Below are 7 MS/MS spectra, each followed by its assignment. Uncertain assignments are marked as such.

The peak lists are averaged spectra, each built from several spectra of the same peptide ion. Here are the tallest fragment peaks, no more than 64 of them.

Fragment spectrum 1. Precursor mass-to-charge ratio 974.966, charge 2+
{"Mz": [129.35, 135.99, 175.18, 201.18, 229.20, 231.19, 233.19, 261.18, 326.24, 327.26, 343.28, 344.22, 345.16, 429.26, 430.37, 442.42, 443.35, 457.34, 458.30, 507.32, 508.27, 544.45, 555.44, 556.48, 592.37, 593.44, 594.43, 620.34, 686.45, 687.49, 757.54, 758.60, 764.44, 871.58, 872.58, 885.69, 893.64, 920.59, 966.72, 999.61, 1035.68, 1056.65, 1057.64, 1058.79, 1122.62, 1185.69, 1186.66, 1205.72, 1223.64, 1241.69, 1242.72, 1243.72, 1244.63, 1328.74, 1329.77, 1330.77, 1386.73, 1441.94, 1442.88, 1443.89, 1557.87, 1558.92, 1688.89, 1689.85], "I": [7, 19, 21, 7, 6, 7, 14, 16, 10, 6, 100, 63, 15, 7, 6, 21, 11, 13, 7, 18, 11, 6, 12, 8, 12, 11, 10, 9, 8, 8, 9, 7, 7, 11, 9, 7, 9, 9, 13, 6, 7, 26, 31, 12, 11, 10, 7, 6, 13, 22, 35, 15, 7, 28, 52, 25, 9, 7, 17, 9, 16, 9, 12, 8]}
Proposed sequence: YPMDLSGQ(+0.98)GQNAMLVPAR 65%; YPMDLSGQGQN(+0.98)AMLVPAR 15%; YPMDLSGQGQ(+0.98)NAMLVPAR 15%
Same sequence; the site is what is uncertain.
Ion assignments (best match):
175.18 → y1
343.28 → y3
442.42 → y4
555.44 → y5
686.45 → y6
757.54 → y7
871.58 → y8
999.61 → y9
1056.65 → y10
1185.69 → y11
1242.72 → y12
1329.77 → y13
1442.88 → y14
1557.87 → y15
1688.89 → y16
261.18 → b2
507.32 → b4
620.34 → b5
764.44 → b7
229.20 → y2-NH3
326.24 → y3-NH3
233.19 → a2
592.37 → a5
893.64 → y17^2+ or b8
1186.66 → y11 M+1
1243.72 → y12 M+1
1330.77 → y13 M+1
1443.89 → y14 M+1
1558.92 → y15 M+1
1689.85 → y16 M+1

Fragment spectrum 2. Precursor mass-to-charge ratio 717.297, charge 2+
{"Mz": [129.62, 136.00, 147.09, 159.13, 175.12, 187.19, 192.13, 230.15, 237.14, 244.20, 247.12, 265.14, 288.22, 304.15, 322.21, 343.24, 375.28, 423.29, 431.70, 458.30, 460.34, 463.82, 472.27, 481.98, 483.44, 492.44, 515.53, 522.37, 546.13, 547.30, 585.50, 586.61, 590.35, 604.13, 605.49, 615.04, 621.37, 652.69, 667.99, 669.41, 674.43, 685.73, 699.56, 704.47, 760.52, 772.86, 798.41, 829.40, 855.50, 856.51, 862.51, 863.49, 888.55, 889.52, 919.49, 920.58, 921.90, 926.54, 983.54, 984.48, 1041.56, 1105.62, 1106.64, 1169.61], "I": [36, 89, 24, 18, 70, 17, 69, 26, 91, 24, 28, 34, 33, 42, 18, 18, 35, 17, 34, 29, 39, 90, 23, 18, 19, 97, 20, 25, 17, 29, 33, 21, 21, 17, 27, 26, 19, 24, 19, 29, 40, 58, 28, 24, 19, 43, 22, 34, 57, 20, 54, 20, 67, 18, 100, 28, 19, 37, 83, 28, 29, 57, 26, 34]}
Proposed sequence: YTGEGPC(+57.02)M(+15.99)M(+15.99)SIR 99%
Elemental formula: C57H92N16O21S3 | Explained intensity: 38% | Order not shown by the fragments: Y1-T2
Ion assignments:
175.12 → y1
288.22 → y2
375.28 → y3
522.37 → y4
669.41 → y5
829.40 → y6
926.54 → y7
463.82 → y7^2+
983.54 → y8
492.44 → y8^2+
1169.61 → y10
585.50 → y10^2+
265.14 → b2
322.21 → b3
483.44 → y8-H2O^2+
247.12 → b2-H2O
304.15 → b3-H2O
237.14 → a2
423.29 → a4
984.48 → y8 M+1

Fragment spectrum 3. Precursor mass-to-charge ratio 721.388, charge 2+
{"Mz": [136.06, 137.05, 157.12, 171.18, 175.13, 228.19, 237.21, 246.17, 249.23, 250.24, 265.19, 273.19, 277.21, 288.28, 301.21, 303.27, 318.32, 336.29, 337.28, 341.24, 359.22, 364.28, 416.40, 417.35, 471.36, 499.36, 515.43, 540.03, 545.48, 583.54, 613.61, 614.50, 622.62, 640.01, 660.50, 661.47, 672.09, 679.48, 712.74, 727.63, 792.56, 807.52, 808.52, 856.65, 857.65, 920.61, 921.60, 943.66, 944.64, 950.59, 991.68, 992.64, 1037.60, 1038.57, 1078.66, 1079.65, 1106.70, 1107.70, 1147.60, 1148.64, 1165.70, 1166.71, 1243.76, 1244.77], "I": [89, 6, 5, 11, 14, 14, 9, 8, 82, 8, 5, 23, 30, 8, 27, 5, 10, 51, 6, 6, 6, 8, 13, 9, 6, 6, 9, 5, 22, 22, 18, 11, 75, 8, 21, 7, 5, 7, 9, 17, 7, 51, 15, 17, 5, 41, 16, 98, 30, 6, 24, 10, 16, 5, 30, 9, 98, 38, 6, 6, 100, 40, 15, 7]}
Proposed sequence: YLSSALFDELRK 99%
Elemental formula: C66H104N16O20 | Explained intensity: 44% | Order not shown by the fragments: Y1-L2, R11-K12
Ion assignments:
303.27 → y2
416.40 → y3
545.48 → y4
660.50 → y5
807.52 → y6
920.61 → y7
991.68 → y8
1078.66 → y9
540.03 → y9^2+
1165.70 → y10
583.54 → y10^2+
277.21 → b2
364.28 → b3
1147.60 → y10-H2O
249.23 → a2
336.29 → a3
712.74 → parent-H2O^2+
661.47 → y5 M+1
808.52 → y6 M+1
921.60 → y7 M+1
992.64 → y8 M+1
1079.65 → y9 M+1
1166.71 → y10 M+1

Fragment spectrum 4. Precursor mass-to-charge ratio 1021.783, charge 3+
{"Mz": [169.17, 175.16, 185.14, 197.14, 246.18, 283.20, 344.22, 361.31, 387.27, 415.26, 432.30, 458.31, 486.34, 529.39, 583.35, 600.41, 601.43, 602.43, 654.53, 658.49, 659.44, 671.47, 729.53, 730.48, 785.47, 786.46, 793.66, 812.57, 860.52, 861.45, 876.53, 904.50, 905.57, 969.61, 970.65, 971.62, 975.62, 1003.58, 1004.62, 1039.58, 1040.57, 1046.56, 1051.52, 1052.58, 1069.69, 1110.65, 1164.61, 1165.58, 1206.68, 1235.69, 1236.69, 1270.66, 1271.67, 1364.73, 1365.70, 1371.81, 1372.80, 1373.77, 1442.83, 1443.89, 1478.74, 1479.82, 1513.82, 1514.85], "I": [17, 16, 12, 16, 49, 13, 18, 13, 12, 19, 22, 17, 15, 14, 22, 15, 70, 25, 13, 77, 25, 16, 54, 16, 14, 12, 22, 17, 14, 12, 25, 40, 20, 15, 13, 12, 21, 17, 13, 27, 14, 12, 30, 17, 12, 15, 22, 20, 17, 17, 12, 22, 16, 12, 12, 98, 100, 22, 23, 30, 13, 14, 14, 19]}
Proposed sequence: YMHLTEEFLAENPSMC(+57.02)AYM(+15.99)APSLDAR 98%
Elemental formula: C132H199N33O43S4 | Explained intensity: 45% | Order not shown by the fragments: Y1-H3, L4-E7, P13-M15, P21-L23
Ion assignments:
175.16 → y1
246.18 → y2
361.31 → y3
658.49 → y6
729.53 → y7
876.53 → y8
1039.58 → y9
1110.65 → y10
1270.66 → y11
793.66 → y14^2+
432.30 → b3
904.50 → b7
1051.52 → b8
1164.61 → b9
1235.69 → b10
1364.73 → b11
1478.74 → b12
344.22 → y3-NH3
659.44 → y6 M+1
730.48 → y7 M+1
905.57 → b7 M+1
1040.57 → y9 M+1
1052.58 → b8 M+1
1165.58 → b9 M+1
1236.69 → b10 M+1
1271.67 → y11 M+1
1365.70 → b11 M+1
1479.82 → b12 M+1

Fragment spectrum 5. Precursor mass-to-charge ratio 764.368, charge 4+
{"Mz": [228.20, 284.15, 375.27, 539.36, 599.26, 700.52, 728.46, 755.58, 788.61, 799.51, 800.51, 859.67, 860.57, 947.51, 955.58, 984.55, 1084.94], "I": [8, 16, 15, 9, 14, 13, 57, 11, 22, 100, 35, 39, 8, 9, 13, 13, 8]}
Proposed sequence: VRDDLEAPSPDAAAAAENGKEDEASAVVEK 90%
Elemental formula: C126H204N36O52 | Explained intensity: 84% | Order not shown by the fragments: V1-L5, P8-A13, A16-E21, D22-V27, V28-K30
Ion assignments:
375.27 → y3
947.51 → y9
788.61 → y15^2+
859.67 → y17^2+
599.26 → b5
728.46 → b6
799.51 → b7
228.20 → a2
700.52 → a6
955.58 → a9
800.51 → b7 M+1

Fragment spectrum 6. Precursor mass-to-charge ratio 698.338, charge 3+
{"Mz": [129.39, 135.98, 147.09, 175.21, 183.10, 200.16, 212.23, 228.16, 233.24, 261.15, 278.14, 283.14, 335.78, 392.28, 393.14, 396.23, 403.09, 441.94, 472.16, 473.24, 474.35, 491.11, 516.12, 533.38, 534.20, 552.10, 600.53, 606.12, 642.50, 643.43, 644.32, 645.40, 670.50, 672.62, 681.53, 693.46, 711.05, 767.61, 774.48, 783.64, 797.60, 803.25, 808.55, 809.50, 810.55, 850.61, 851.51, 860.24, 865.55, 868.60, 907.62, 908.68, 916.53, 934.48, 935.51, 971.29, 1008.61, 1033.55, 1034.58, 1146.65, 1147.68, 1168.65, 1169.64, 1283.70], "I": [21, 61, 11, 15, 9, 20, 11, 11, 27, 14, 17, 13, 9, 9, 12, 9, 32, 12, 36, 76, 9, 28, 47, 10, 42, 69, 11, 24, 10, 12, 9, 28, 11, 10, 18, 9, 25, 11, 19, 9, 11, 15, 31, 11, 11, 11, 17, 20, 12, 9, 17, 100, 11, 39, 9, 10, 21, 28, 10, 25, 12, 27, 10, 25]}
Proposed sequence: YNPNALHHLVC(+57.02)EGDAAGVR 99%
Elemental formula: C89H137N29O28S | Explained intensity: 46% | Order not shown by the fragments: Y1-N2, G13-D14, A15-V18
Ion assignments:
175.21 → y1
473.24 → y5
645.40 → y7
774.48 → y8
934.48 → y9
1033.55 → y10
1146.65 → y11
1283.70 → y12
642.50 → y12^2+
711.05 → y13^2+
767.61 → y14^2+
803.25 → y15^2+
860.24 → y16^2+
908.68 → y17^2+
278.14 → b2
261.15 → b2-NH3
472.16 → b4-NH3
135.98 → imm Y
474.35 → y5 M+1
935.51 → y9 M+1
1034.58 → y10 M+1
1147.68 → y11 M+1

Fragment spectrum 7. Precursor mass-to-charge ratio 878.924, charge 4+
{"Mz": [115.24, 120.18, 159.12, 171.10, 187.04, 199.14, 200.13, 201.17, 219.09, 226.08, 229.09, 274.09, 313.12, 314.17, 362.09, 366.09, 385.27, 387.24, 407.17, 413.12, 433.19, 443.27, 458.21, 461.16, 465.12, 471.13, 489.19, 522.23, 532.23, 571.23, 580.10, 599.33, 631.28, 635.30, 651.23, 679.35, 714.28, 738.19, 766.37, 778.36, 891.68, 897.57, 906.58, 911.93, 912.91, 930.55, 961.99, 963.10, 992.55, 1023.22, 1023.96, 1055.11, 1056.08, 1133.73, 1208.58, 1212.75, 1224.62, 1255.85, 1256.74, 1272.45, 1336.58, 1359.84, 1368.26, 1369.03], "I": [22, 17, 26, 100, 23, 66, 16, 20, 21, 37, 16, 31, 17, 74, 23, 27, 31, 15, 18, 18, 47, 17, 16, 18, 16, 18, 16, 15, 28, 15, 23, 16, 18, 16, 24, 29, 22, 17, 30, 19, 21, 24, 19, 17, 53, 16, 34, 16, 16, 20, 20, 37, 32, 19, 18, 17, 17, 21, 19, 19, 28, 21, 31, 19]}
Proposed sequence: VVDVFAM(+15.99)PQSGTGVSVEAVDHVFQTNM(+15.99)LDM(+15.99)LK 90%
Elemental formula: C152H242N38O51S3 | Explained intensity: 38% | Order not shown by the fragments: F5-A6, P8-Q9, S10-V14, S15-V16, A18-V22, F23-M27, M30-K32
Ion assignments:
407.17 → y3
522.23 → y4
635.30 → y5
1272.45 → y10
897.57 → y15^2+
961.99 → y16^2+
1055.11 → y18^2+
1255.85 → y23^2+
1368.26 → y25^2+
912.91 → y25^3+
199.14 → b2
314.17 → b3
413.12 → b4
631.28 → b6
778.36 → b7
171.10 → a2
385.27 → a4
120.18 → imm F

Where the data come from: This sample is of Zea mays origin. Dissociation method: HCD. MS2 resolution: low (0.5 m/z tolerance).